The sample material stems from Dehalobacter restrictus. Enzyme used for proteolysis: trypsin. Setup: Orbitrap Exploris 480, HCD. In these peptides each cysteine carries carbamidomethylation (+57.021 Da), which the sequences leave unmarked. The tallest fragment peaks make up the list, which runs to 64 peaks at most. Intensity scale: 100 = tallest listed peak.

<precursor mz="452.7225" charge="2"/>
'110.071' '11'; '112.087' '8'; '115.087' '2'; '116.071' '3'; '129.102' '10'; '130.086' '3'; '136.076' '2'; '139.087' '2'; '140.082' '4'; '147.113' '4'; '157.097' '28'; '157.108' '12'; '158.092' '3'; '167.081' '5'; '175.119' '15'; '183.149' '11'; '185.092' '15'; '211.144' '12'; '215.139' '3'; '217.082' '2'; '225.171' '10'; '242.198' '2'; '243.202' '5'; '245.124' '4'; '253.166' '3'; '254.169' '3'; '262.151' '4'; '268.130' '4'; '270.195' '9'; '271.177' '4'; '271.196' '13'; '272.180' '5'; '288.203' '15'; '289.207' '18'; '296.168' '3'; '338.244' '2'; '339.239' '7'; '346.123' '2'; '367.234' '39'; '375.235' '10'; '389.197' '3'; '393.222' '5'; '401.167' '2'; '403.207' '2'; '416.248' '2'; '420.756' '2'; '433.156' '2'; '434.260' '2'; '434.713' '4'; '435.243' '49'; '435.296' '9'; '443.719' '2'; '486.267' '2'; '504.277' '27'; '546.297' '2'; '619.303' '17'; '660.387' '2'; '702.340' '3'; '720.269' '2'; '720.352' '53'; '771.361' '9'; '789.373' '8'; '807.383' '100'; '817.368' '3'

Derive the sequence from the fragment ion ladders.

The precursor ion at m/z 452.7225 carries charge 2+, so its neutral mass is 903.430 Da.

y fragments, read from the C-terminus, starting with one water and one proton (19.018):
y1 175.119: +156.101 = R
y2 262.151: +87.032 = S
y3 375.235: +113.084 = L/I
y4 504.277: +129.042 = E
y5 619.303: +115.026 = D
y6 720.352: +101.049 = T
y7 807.383: +87.031 = S
The last y ion falls 97.05 short of MH+, which corresponds to P

b series, N-terminal residue first, counted from a proton (1.007):
b2 185.092: +184.085 = perhaps P + S (order unknown)
b4 401.167: +216.075 = perhaps D + T, or E + S (order unknown)

The peptide matched here is PSTDELSR; its mass is calculated as 903.430 Da. The mass differences alone cannot distinguish L from I.

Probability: 0.99
Explained peaks: 112.09 [Imm-R-NH3], 157.10 [a2], 157.11 [y1-H2O], 158.09 [y1-NH3], 167.08 [b2-H2O], 175.12 [y1], 185.09 [b2], 217.08 [int. TD], 245.12 [y2-NH3], 262.15 [y2], 268.13 [b3-H2O], 346.12 [int. TDE], 375.24 [y3], 401.17 [b4], 433.16 [int. STDE], 443.72 [parent-H2O++], 486.27 [y4-H2O], 504.28 [y4], 619.30 [y5], 702.34 [y6-H2O], 720.35 [y6], 789.37 [y7-H2O], 807.38 [y7]